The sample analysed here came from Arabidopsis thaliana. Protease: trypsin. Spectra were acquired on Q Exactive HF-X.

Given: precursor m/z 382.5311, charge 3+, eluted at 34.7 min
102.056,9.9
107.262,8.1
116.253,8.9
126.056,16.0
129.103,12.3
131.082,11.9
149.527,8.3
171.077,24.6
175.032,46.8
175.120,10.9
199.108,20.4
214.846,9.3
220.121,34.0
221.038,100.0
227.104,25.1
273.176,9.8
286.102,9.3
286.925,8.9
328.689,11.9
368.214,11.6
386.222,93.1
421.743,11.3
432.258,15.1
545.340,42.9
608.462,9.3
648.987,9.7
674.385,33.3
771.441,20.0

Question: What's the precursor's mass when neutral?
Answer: The neutral mass is 1144.571 Da, from (m/z − 1.00728) × 3.

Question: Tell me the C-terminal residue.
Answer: Arginine [R].

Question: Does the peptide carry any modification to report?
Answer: No modification to report.

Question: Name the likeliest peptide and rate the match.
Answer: ESSAPEIKER (confidence 99%)

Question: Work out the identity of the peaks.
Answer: 102.056: a1, 175.120: y1, 199.108: internal PE-CO, 227.104: internal PE, 273.176: y4^2, 286.102: b3-H2O, 328.689: y5-H2O^2, 386.222: y6^2, 421.743: y7^2, 432.258: y3, 545.340: y4, 674.385: y5, 771.441: y6